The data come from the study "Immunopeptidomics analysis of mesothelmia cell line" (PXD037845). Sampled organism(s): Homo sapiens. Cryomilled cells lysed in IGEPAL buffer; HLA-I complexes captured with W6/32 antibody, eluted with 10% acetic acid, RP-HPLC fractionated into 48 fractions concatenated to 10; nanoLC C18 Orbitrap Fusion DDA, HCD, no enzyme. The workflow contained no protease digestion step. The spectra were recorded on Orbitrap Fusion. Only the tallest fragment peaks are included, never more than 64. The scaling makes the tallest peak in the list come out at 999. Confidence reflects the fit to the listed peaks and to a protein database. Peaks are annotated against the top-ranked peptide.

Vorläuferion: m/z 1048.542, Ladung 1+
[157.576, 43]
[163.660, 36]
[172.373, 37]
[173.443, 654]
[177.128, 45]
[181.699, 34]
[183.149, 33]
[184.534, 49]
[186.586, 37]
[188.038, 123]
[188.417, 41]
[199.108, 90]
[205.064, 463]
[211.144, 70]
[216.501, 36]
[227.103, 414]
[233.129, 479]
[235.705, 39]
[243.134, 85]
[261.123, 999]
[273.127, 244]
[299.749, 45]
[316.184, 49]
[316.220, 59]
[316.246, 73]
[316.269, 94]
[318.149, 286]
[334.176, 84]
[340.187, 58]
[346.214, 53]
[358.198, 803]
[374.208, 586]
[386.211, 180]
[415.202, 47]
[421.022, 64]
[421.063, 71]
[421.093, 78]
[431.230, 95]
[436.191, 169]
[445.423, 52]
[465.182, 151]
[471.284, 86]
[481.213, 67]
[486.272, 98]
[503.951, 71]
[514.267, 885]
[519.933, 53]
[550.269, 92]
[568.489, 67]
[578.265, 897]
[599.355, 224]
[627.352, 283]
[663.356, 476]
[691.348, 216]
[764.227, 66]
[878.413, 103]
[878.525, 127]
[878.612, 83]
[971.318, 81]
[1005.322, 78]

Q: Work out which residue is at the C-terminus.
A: That is leucine or isoleucine (L/I).

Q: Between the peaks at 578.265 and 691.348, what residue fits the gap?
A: Measured gap 113.083 versus residue mass 113.084: a match to leucine or isoleucine (L/I).

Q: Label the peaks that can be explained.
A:
358.198 → y3
471.284 → y4
205.064 → b2
318.149 → b3
415.202 → b4
578.265 → b5
691.348 → b6
243.134 → y2-H2O
340.187 → y3-H2O
514.267 → b5-CH4SO
627.352 → b6-CH4SO
550.269 → a5
663.356 → a6
374.208 → int(IPY)

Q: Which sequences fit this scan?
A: GM(ox)IPYLPEL (confidence 99%)

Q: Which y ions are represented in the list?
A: y3 and y4.

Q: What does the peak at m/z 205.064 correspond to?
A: m/z 205.064 corresponds to b2, i.e. the first 2 residues (GM), charge 1+.

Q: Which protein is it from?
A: Transportin-1 (TNPO1, Q92973), residues 439 to 447.